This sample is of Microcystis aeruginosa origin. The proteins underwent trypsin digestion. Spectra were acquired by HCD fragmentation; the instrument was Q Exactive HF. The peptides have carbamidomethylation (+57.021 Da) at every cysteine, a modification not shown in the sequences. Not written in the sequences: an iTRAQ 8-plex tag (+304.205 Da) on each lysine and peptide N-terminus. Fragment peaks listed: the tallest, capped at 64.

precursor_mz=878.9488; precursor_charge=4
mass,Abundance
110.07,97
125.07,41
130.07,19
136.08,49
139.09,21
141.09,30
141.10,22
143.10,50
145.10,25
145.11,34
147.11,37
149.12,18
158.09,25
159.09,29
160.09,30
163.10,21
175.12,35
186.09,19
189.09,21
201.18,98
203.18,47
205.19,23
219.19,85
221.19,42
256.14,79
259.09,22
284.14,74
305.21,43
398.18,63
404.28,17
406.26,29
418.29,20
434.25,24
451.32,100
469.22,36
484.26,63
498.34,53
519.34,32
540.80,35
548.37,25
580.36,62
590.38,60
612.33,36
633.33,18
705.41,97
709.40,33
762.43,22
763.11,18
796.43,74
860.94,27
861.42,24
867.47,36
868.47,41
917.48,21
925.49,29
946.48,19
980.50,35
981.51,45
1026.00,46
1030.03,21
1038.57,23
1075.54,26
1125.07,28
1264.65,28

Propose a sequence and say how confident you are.
TLAN(deam)YGINAVCTHLGCVVPWNASEEK
Confidence in the match: 99%

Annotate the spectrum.
immonium H (110.07), immonium Y (136.08), internal NA-28 (158.09), immonium W (159.09), internal NA (186.09), internal PW-28 (256.14), internal EE (259.09), internal PW (284.14), whole tag (305.21), internal PWN (398.18), b1 (406.26), y1 (451.32), internal PWNA (469.22), b2 (519.34), y2 (580.36), b3 (590.38), b4 (705.41), y3 (709.40), y4 (796.43), b13^2 (860.94), y5 (867.47), b5 (868.47), b14^2 (917.48), b6 (925.49), y6 (981.51), b16^2 (1026.00), b7 (1038.57), b17^2 (1075.54), b18^2 (1125.07), y8 (1264.65)